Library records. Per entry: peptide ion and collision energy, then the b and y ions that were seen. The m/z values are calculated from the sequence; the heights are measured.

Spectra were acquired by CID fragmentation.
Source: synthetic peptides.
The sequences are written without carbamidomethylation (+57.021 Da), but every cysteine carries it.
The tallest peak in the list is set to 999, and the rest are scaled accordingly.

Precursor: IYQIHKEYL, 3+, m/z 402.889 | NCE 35
132.10 12 y1
277.15 25 b2
295.17 7 y2
328.18 4 b5²⁺
345.18 8 y5²⁺
405.21 2 b3
424.21 1 y3
456.75 57 b7²⁺
465.76 96 y7²⁺
518.30 2 b4
538.28 24 b8²⁺
547.29 999 y8²⁺
552.30 12 y4
655.36 2 b5
689.36 13 y5
783.45 1 b6
802.45 12 y6
912.49 1 b7
930.50 1 y7

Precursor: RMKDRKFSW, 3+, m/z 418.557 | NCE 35
205.10 297 y1
208.63 5 b3²⁺
266.14 38 b4²⁺
284.15 4 y4²⁺
288.15 27 b2
292.13 173 y2
344.19 155 b5²⁺
362.20 851 y5²⁺
408.24 298 b6²⁺
439.20 25 y3
481.77 373 b7²⁺
483.76 29 y7²⁺
525.29 999 b8²⁺
531.27 667 b4
549.28 83 y8²⁺
567.29 29 y4
687.37 10 b5
723.39 19 y5
815.47 2 b6
838.42 8 y6
966.52 6 y7
1097.56 1 y8

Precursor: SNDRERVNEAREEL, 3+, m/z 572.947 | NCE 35
202.08 55 b2
309.17 20 y5²⁺
317.11 106 b3
379.68 437 b6²⁺
390.19 32 y3
429.21 63 b7²⁺
473.21 195 b4
486.24 999 b8²⁺
546.29 225 y4
550.76 863 b9²⁺
558.29 864 y9²⁺
586.28 219 b10²⁺
602.25 257 b5
617.33 981 y5
622.82 505 y10²⁺
664.33 90 b11²⁺
728.85 274 b12²⁺
746.37 359 y6
758.35 45 b6
758.38 45 y12²⁺
793.37 82 b13²⁺
815.40 7 y13²⁺
857.42 15 b7
860.41 287 y7
959.48 247 y8
971.47 10 b8
1100.51 4 b9
1115.58 2 y9
1171.55 1 b10

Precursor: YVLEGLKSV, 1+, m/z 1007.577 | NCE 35
333.21 103 y3
376.22 44 b3
446.30 34 y4
503.32 208 y5
505.27 56 b4
562.29 233 b5
632.36 116 y6
675.37 676 b6
745.45 302 y7
803.47 257 b7
844.51 30 y8
890.50 999 b8

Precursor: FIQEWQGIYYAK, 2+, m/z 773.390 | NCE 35
218.15 8 y2
261.16 67 b2
381.21 210 y3
389.22 133 b3
421.72 3 y7²⁺
514.76 17 y8²⁺
518.26 173 b4
544.28 791 y4
579.28 5 y9²⁺
643.31 999 y10²⁺
657.36 83 y5
699.86 81 y11²⁺
704.34 300 b5
714.38 814 y6
832.40 293 b6
842.44 532 y7
889.42 53 b7
1002.50 481 b8
1028.52 583 y8
1157.56 487 y9
1165.57 250 b9
1285.62 282 y10
1328.63 159 b10
1398.71 4 y11
1399.67 109 b11

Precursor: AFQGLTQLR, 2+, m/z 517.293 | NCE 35
175.12 97 y1
219.11 174 b2
259.16 9 y4²⁺
288.20 174 y2
315.70 6 y5²⁺
344.21 11 y6²⁺
347.17 224 b3
404.19 109 b4
408.24 937 y7²⁺
416.26 230 y3
481.77 110 y8²⁺
517.28 1 b5
517.31 1 y4
618.32 105 b6
630.39 148 y5
687.41 999 y6
746.38 68 b7
815.47 300 y7
859.47 118 b8
962.54 1 y8

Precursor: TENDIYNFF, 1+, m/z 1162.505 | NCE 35
345.14 5 b3
427.20 18 y3
460.17 57 b4
573.25 127 b5
590.26 122 y4
703.34 51 y5
736.31 176 b6
818.37 13 y6
850.36 193 b7
932.41 50 y7
997.43 999 b8
1061.46 3 y8